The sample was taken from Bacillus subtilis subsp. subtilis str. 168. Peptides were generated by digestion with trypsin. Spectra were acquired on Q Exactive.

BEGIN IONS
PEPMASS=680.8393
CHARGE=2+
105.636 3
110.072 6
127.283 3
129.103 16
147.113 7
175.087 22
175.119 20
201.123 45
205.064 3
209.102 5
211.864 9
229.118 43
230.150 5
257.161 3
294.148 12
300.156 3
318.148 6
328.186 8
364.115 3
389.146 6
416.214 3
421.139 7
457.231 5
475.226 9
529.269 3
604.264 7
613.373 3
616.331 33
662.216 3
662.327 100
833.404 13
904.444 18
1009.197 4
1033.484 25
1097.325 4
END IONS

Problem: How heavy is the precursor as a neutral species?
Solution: 1359.664 Da, where the mass equals 2 times (m/z − 1.00728).

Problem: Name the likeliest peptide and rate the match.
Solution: {"DIVEATKEGNER": "99%"}

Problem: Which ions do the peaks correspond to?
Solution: y1 = 175.12, a2 = 201.12, b2 = 229.12, int(TK) = 230.15, int(VEA) = 300.16, b3 = 328.19, int(TKEG) = 416.21, b4 = 457.23, y4 = 475.23, b10++ = 529.27, y5 = 604.26, y7 = 833.40, y8 = 904.44, y9 = 1033.48

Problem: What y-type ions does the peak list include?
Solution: y1, y4, y5, y7, y8 and y9.

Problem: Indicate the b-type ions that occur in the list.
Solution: b2, b3, b4 and b10.

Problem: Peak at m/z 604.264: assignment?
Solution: m/z 604.264 is labelled y5, which refers to the last 5 residues (EGNER), charge 1+.